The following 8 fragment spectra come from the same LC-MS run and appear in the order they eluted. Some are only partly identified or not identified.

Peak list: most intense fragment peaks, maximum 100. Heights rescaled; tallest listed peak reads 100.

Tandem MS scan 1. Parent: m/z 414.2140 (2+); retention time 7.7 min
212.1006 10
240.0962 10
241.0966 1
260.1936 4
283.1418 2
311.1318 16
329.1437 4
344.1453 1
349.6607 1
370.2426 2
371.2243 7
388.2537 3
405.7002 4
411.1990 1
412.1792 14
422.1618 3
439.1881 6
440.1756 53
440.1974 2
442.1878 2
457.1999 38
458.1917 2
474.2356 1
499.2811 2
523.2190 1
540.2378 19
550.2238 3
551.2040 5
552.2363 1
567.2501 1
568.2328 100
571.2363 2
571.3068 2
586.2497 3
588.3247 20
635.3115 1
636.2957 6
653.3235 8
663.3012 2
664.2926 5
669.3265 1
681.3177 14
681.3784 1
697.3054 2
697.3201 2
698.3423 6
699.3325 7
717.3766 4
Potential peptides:
1. [Gln->pyro-Glu]-QQEAQLK (confidence 0.40)
Peak identities: 568.2328 -> b5 | 440.1756 -> b4 | 457.1999 -> int. QEAQ | 540.2378 -> a5 | 311.1318 -> int. QEA-H2O | 412.1792 -> a4 | 681.3177 -> b6 | 240.0962 -> b2 | 212.1006 -> a2 | 653.3235 -> a6 | 371.2243 -> y3-NH3 | 551.2040 -> b5-NH3 | 664.2926 -> b6-NH3 | 260.1936 -> y2 | 329.1437 -> int. QEA | 405.7002 -> parent-NH3++ | 550.2238 -> b5-H2O | 388.2537 -> y3 | 422.1618 -> b4-H2O | 663.3012 -> b6-H2O | 571.3068 -> y5-NH3 | 370.2426 -> y3-H2O | 241.0966 -> b2 isotope

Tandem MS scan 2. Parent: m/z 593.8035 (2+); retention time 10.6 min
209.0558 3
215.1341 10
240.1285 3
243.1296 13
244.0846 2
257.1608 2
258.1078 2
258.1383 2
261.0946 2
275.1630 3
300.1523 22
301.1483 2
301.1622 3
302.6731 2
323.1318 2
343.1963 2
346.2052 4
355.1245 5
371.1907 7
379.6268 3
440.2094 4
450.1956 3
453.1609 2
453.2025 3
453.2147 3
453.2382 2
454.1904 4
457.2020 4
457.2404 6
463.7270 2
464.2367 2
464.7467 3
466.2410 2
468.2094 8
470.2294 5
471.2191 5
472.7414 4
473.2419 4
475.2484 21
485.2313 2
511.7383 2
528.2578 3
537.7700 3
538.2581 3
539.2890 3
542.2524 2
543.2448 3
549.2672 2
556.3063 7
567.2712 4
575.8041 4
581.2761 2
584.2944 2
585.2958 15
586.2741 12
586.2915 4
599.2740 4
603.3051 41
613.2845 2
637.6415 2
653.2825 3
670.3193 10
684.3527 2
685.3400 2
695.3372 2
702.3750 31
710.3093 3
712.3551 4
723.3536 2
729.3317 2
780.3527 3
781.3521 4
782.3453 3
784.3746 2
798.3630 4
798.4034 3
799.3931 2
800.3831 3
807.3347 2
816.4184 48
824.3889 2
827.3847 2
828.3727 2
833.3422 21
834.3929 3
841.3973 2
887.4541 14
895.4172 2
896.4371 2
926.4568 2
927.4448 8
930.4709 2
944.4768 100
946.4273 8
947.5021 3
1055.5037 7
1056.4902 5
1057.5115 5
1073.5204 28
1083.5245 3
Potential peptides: unknown

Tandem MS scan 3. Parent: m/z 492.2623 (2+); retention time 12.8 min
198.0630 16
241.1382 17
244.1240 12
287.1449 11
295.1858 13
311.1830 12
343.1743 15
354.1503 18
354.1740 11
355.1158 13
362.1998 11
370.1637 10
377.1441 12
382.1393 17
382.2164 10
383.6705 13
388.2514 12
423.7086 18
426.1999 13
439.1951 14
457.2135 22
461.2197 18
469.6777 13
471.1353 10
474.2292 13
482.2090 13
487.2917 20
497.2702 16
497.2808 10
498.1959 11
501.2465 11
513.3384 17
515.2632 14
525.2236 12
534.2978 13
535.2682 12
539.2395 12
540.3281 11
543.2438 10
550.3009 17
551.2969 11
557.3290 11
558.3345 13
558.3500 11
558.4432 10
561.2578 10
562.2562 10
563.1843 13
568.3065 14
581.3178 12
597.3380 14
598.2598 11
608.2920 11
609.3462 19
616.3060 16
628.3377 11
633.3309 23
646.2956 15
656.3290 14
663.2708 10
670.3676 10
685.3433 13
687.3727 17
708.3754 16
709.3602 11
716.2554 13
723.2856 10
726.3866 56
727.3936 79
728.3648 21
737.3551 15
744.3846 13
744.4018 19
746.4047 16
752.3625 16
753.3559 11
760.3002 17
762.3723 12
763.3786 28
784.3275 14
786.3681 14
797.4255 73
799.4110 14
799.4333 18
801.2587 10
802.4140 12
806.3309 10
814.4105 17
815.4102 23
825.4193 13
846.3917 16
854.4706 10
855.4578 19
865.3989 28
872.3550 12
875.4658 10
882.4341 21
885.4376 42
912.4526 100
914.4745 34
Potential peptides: not identified

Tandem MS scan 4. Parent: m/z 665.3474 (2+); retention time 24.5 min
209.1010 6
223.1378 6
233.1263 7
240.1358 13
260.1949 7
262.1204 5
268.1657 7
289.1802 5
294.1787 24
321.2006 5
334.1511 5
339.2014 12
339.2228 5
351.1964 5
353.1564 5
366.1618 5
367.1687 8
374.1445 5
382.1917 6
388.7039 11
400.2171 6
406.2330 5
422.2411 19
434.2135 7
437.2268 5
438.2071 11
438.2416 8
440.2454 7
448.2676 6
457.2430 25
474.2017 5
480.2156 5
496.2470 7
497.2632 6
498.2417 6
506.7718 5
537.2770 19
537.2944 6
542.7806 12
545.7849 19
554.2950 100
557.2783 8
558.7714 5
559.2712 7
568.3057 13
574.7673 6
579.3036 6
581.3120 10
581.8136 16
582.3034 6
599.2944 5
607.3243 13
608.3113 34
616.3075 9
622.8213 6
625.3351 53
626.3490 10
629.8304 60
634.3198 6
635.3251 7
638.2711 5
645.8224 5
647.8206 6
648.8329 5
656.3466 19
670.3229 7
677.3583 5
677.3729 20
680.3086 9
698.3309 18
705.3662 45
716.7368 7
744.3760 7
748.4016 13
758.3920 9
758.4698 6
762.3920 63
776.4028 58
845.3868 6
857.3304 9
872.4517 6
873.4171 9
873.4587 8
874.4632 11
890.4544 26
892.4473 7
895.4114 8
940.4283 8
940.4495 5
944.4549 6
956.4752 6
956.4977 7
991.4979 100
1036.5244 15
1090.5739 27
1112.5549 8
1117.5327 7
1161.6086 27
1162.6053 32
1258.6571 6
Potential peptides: unidentified

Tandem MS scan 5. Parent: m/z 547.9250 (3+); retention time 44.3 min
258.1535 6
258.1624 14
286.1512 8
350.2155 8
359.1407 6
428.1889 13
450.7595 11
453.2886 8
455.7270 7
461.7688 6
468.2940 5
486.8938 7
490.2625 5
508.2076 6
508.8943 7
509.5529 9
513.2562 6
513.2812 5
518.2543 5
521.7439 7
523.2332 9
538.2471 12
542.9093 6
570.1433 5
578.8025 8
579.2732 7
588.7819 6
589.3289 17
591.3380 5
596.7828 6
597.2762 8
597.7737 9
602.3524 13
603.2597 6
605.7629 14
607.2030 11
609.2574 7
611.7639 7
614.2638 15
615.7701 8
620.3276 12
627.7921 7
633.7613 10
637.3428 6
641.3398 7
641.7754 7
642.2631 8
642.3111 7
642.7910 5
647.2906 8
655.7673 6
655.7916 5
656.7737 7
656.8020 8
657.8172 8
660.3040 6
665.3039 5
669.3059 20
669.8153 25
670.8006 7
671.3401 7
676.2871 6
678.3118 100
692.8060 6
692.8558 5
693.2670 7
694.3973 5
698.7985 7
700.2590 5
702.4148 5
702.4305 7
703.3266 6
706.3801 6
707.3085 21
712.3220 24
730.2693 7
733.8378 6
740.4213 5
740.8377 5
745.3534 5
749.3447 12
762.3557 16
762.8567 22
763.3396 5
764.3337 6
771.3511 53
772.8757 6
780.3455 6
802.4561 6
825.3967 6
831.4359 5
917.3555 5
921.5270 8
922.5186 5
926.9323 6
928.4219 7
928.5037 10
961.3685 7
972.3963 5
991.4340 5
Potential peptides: not identified

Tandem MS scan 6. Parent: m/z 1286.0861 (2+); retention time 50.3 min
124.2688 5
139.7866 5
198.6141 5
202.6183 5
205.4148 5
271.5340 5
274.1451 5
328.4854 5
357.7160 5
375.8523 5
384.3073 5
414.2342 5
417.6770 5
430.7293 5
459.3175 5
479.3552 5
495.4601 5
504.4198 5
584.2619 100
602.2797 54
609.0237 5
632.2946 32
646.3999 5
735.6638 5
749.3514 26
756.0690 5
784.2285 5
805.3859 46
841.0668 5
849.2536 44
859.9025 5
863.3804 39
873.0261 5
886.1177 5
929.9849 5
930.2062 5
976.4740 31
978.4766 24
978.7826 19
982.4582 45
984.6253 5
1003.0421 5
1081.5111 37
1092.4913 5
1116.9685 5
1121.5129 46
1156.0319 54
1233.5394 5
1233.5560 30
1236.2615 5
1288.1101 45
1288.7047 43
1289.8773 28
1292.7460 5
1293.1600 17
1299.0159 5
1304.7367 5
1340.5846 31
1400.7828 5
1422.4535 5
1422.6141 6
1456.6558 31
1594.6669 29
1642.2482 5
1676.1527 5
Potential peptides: unassigned

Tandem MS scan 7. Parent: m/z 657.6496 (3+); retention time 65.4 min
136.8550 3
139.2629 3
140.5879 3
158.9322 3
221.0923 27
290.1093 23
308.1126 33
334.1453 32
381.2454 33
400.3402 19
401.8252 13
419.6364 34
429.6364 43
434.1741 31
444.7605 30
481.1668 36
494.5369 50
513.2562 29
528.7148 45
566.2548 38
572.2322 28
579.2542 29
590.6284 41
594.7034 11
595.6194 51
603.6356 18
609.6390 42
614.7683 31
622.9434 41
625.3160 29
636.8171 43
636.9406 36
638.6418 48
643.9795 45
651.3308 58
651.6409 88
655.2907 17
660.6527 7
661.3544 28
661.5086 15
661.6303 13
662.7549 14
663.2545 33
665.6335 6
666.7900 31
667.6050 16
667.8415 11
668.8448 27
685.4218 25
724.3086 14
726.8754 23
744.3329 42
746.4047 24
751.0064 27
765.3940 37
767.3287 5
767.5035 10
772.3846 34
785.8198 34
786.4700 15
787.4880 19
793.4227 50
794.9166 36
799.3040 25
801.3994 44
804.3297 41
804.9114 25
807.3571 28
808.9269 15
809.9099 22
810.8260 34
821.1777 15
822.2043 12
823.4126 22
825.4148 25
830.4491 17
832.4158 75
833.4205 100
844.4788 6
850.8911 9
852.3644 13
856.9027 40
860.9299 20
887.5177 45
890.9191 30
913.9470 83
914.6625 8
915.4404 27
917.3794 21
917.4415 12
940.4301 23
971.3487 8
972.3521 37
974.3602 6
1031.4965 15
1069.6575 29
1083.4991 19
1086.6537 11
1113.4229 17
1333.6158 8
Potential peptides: unknown

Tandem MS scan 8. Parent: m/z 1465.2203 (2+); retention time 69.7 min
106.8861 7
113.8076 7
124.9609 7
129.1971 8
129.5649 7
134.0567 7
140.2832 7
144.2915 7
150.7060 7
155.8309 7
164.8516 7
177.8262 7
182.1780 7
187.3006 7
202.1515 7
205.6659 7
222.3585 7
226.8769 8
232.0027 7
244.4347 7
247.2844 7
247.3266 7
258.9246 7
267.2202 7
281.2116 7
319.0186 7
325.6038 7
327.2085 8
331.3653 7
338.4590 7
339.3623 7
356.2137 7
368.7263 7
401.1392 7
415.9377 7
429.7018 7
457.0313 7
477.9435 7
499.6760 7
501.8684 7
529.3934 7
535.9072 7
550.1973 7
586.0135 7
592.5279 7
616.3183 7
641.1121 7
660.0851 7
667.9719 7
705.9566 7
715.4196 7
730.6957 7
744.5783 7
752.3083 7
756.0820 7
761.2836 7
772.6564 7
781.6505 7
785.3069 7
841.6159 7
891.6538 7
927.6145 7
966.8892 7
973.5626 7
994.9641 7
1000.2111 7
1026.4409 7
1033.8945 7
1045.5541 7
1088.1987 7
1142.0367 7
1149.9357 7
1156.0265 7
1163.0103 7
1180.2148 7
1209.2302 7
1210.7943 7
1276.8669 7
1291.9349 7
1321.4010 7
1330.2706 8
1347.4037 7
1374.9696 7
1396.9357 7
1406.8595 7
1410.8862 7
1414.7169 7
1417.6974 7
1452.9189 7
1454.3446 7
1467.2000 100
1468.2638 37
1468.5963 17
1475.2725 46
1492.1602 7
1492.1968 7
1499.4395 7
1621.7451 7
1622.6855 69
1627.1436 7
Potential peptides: unassigned

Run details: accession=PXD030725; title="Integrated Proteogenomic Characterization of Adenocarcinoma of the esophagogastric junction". The biological source of the sample is Homo sapiens. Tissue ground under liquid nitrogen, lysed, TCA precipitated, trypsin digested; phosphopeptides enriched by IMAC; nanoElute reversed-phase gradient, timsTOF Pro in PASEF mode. Experimental condition: material: esophagogastric junction tissue. The peptides come from proteins digested with trypsin.